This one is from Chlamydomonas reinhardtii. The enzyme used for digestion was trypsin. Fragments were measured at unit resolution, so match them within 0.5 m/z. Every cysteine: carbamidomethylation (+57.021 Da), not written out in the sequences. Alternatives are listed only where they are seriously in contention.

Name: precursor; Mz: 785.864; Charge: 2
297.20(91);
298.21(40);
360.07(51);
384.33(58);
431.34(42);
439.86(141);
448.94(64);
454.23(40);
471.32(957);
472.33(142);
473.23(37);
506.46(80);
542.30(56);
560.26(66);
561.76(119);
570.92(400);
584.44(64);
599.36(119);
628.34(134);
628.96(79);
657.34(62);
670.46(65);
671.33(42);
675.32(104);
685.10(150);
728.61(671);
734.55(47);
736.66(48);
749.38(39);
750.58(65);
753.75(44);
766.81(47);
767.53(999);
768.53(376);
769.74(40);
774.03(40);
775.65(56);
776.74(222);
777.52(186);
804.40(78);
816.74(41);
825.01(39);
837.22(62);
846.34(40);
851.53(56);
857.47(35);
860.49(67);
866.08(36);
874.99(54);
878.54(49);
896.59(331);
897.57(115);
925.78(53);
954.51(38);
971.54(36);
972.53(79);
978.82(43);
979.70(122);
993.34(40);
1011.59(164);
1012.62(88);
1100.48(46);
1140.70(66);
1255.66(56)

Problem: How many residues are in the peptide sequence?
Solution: 15 residues.

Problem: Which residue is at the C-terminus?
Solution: The residue is arginine (R).

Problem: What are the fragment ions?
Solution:
- 471.32: y5
- 599.36: y6 +K
- 670.46: y7 +A
- 767.53: y8 +P
- 384.33: y8^2
- 896.59: y9 +E
- 448.94: y9^2
- 1011.59: y10 +D
- 506.46: y10^2
- 1140.70: y11 +E
- 570.92: y11^2
- 1255.66: y12 +D
- 628.34: y12^2
- 685.10: y13^2 +L
- 728.61: y14^2 +S
- 431.34: b4
- 560.26: b5 +E
- 675.32: b6 +D
- 804.40: b7 +E
- 972.53: b9 +PA
- 1100.48: b10 +K
- 454.23: y5-17
- 750.58: y8-17
- 878.54: y9-18
- 439.86: y9-18^2
- 561.76: y11-18^2
- 542.30: b5-18
- 657.34: b6-18
- 954.51: b9-18
- 776.74: p-18^2
- 472.33: y5 13C
- 768.53: y8 13C
- 897.57: y9 13C
- 1012.62: y10 13C

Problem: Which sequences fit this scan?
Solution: DSLDEDEPAKPAAGR [very high]

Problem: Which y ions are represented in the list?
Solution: y5, y6, y7, y8, y9, y10, y11, y12, y13 and y14.

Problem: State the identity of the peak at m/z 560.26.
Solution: m/z 560.26: b5, the first 5 residues (DSLDE), charge 1+.

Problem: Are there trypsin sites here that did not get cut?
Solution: None.